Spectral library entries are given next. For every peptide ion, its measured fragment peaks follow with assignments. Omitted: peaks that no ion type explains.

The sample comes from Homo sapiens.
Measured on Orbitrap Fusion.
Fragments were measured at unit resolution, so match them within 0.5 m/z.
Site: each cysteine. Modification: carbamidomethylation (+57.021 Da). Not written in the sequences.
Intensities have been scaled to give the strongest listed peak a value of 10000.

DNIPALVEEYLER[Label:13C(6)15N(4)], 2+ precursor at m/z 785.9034
136.09 / 864 (Y immonium)
185.11 / 2422 (y1)
202.08 / 1268 (a2)
212.03 / 984 (b2-H2O)
213.09 / 1217 (b2-NH3)
230.12 / 6865 (b2)
314.18 / 685 (y2)
427.29 / 651 (y3)
590.32 / 771 (y4)
719.51 / 1605 (y5 or y12-H2O^2)
848.40 / 2457 (y6)
849.39 / 1205 (y6 isotope)
947.48 / 2749 (y7)
948.50 / 775 (y7 isotope)
1060.58 / 2203 (y8)
1061.55 / 934 (y8 isotope)
1131.59 / 1917 (y9)
1132.56 / 978 (y9 isotope)
1228.66 / 10000 (y10)
1229.65 / 5249 (y10 isotope)
Confidence: 99%